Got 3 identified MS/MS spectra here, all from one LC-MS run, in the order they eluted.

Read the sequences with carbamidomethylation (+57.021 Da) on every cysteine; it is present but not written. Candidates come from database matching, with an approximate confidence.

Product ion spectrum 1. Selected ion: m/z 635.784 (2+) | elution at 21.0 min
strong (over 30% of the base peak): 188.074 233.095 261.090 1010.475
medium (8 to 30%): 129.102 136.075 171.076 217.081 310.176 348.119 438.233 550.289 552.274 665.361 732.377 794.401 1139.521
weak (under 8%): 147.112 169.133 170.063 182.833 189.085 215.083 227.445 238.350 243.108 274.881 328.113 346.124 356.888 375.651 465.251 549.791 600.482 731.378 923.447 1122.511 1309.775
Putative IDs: {"MESEELNGAYK": "confident"}
Peaks accounted for: y1-H2O (129.102); imm. Y (136.075); y1 (147.112); internal ES-CO (189.085); internal ES (217.081); a2 (233.095); internal NGA (243.108); b2 (261.090); y2 (310.176); internal ESE-H2O (328.113); internal ESE (346.124); b3 (348.119); y4 (438.233); y5 (552.274); y6 (665.361); y7 (794.401); y8 (923.447); y9 (1010.475); y10 (1139.521)

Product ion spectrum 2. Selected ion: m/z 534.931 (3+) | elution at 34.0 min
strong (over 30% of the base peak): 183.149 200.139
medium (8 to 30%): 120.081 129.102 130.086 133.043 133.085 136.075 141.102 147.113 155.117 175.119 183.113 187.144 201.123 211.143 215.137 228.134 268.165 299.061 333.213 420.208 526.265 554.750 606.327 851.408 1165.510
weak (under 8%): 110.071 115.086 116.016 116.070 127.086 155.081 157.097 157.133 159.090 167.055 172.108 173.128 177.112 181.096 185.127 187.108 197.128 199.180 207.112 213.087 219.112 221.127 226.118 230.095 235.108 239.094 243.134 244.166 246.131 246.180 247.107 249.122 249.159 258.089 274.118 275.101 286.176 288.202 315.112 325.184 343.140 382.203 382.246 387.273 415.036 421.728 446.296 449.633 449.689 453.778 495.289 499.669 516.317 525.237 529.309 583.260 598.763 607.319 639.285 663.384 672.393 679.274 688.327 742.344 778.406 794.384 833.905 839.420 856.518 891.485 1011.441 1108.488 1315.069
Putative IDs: {"NIPIGPCGGMCLSVK": "confident"}
Peaks accounted for: y1-H2O (129.102); y1-NH3 (130.086); imm. C(cam) (133.043); y1 (147.113); a2 (200.139); y4-NH3^2 (215.137); b2 (228.134); y2 (246.180); internal PIG (268.165); internal GPC (315.112); b3 (325.184); y3 (333.213); y4 (446.296); b5 (495.289); y10^2 (554.750); y11^2 (583.260); y5 (606.327); y13^2 (688.327); y7 (794.384); y8 (851.408); y9 (1011.441); y10 (1108.488); y11 (1165.510)

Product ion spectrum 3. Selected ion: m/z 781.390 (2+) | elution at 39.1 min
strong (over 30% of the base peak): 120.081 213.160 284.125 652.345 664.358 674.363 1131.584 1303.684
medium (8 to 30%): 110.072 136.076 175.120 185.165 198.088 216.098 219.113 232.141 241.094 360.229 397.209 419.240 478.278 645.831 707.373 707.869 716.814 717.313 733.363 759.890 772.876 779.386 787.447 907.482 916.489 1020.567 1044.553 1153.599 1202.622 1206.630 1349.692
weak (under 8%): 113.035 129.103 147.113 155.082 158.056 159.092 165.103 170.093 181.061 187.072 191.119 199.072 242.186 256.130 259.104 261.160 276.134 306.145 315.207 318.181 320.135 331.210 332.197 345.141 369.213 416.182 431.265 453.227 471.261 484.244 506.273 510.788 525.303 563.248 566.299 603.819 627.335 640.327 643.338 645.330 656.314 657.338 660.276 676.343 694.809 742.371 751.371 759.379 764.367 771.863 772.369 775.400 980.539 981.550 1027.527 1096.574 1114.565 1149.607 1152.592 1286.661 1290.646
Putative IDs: {"(carb)-SQPGELKDWFVGR": "confident"}
Peaks accounted for: imm. F (120.081); imm. W (159.092); y1 (175.120); y2 (232.141); b2-H2O (241.094); b2 (259.104); internal PGE (284.125); y3 (331.210); internal PGEL (397.209); y4 (478.278); y8^2 (510.788); internal PGELK (525.303); y9-H2O^2 (566.299); y10^2 (603.819); y11-H2O^2 (643.338); y11^2 (652.345); y5 (664.358); y12-H2O^2 (707.373); y12-H2O^2 M+1 (707.869); parent-NH3^2 (772.876); y6 (779.386); y7 (907.482); y8 (1020.567); y9 (1149.607); y10 (1206.630); y11-NH3 (1286.661); y11 (1303.684)

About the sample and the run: Sample: Homo sapiens. Conditions of this sample: material: urine; clinical group: healthy; extract: protein fraction (ultrafiltration retentate, digested); fraction: fraction 3-5; method: LC-MS/MS, Q Exactive. MS2 fragmentation method: HCD.